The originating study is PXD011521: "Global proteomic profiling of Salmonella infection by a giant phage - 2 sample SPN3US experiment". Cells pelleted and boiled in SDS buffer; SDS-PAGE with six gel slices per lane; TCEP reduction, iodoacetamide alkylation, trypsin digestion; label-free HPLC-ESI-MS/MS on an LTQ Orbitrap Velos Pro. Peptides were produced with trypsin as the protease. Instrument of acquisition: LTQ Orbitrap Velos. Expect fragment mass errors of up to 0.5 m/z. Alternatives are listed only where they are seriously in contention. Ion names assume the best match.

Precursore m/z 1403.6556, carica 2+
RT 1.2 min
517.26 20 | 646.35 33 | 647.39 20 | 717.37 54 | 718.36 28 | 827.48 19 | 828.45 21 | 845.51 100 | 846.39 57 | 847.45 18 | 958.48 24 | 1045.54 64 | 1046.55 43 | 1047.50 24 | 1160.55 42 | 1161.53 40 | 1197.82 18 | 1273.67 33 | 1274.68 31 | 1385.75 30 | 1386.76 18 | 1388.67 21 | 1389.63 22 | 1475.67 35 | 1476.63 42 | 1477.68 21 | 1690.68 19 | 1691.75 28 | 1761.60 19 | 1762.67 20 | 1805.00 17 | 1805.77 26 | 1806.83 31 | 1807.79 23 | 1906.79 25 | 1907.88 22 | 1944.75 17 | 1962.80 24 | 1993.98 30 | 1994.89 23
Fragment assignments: y4 = 517.26, y5 +E = 646.35, y6 +A = 717.37, y7 +Q = 845.51, y8 +I = 958.48, y9 +S = 1045.54, y10 +D = 1160.55, y11 +L = 1273.67, y12 +D = 1388.67, y13 +S = 1475.67, y15 +SQ[Deamidated] = 1691.75, y16 +N = 1805.77, y17 +T = 1906.79, y18 +S = 1993.98, y22^2 = 1197.82, b17 = 1761.60, y7-18 = 827.48, y7-17 = 828.45, b19-17 = 1944.75, y6 isotope = 718.36, y7 isotope = 846.39, y9 isotope = 1046.55, y11 isotope = 1274.68, y12 isotope = 1389.63, b17 isotope = 1762.67, y16 isotope = 1806.83, y17 isotope = 1907.88, y18 isotope = 1994.89
Sequence: ELAVQSANSTNSQ[Deamidated]SDLDSIQAEITQR
Chance of being right: 45%
Also possible: ELAVQSANSTN[Deamidated]SQSDLDSIQAEITQR (35%)
Localization is not certain.